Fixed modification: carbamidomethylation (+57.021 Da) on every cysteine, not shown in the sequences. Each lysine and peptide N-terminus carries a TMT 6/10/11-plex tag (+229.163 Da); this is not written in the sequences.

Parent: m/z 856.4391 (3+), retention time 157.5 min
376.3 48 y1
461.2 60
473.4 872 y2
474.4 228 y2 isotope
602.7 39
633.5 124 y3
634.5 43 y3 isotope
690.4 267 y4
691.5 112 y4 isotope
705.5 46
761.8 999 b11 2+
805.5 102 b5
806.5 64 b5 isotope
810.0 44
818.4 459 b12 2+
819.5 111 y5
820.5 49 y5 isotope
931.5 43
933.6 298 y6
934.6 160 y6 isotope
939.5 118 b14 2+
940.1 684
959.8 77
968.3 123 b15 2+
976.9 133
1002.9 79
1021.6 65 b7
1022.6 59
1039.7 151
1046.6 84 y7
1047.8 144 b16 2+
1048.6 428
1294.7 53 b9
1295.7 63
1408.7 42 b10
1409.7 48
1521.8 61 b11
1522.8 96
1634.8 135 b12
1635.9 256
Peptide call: VNNTFSECLNLINEGCPK, probability 99%
Modified residues: only the fixed ones | Calculated mass: 2566.2925 Da | Intensity explained: 67% | Backbone bonds with an ion: 11 of 17 | Organism: Homo sapiens

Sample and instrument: The material is from Homo sapiens. Cleavage enzyme: trypsin. The peptide ions were fragmented by CID; the mass spectrometer was Orbitrap Fusion Lumos. Fragment m/z values are accurate only to about 0.5.